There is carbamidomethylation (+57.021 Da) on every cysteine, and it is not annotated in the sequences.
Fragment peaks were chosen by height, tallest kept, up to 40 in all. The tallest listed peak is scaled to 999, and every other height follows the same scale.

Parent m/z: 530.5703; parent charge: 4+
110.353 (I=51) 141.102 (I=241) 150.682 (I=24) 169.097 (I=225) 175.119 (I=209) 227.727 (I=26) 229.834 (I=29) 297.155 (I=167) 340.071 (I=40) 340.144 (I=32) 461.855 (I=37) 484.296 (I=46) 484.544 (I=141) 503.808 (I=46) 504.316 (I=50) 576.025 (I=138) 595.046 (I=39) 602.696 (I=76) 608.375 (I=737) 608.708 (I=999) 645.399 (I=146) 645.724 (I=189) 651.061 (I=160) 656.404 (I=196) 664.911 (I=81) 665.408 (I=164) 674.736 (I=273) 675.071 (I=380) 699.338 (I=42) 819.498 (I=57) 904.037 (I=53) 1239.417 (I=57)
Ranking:
1. PAQPAGLRPPKPPRPASLLR, 90%
Monoisotopic mass: 2118.2538 Da | Precursor mass error: -0.8 ppm | Bond coverage: 8 of 19
Peak labels:
110.353 (I=51) [n/a] 141.102 (I=241) [a2] 150.682 (I=24) [n/a] 169.097 (I=225) [b2] 175.119 (I=209) [y1] 227.727 (I=26) [n/a] 229.834 (I=29) [n/a] 297.155 (I=167) [b3] 340.071 (I=40) [n/a] 340.144 (I=32) [n/a] 461.855 (I=37) [n/a] 484.296 (I=46) [n/a] 484.544 (I=141) [n/a] 503.808 (I=46) [y9++] 504.316 (I=50) [n/a] 576.025 (I=138) [y16+++] 595.046 (I=39) [n/a] 602.696 (I=76) [n/a] 608.375 (I=737) [y17+++] 608.708 (I=999) [y17+++ 13C] 645.399 (I=146) [n/a] 645.724 (I=189) [n/a] 651.061 (I=160) [y18+++] 656.404 (I=196) [y6] 664.911 (I=81) [y12++] 665.408 (I=164) [n/a] 674.736 (I=273) [y19+++] 675.071 (I=380) [y19+++ 13C] 699.338 (I=42) [n/a] 819.498 (I=57) [y15-NH3++] 904.037 (I=53) [n/a] 1239.417 (I=57) [n/a]

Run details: The sample was sourced from Homo sapiens. The fragmentation method was HCD.